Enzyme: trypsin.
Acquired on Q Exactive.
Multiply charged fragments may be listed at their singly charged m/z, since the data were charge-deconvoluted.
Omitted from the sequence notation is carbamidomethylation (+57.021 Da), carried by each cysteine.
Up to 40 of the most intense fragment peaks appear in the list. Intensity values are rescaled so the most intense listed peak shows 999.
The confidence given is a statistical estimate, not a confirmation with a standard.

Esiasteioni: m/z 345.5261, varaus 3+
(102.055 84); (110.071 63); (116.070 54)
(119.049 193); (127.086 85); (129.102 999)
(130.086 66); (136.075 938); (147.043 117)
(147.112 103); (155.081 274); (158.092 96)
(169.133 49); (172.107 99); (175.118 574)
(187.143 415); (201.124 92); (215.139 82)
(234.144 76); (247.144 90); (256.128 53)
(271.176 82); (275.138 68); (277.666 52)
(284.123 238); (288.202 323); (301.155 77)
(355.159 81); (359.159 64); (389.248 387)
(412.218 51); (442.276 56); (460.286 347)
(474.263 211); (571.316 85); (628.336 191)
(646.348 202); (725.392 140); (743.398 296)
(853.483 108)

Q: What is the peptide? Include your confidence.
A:
  YKPGEATLR (confident)

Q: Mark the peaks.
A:
immonium E: 102.06
int PG-CO: 127.09
immonium Y: 136.08
int PG: 155.08
y1-NH3: 158.09
y1: 175.12
int TL-CO: 187.14
int TL: 215.14
y2-NH3: 271.18
b2-NH3: 275.14
int PGE: 284.12
y2: 288.20
int PGEA: 355.16
y3: 389.25
int KPGE: 412.22
y4-H2O: 442.28
y4: 460.29
y5-H2O: 571.32
y6-H2O: 628.34
y6: 646.35
y7-H2O: 725.39
y7: 743.40
y8-H2O: 853.48

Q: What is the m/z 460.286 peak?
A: For m/z 460.286, the assignment is y4: the last 4 residues (ATLR), charge 1+.

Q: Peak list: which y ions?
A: y1, y2, y3, y4, y6 and y7.

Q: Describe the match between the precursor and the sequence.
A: +0.8 ppm, based on a calculated m/z of 345.5258.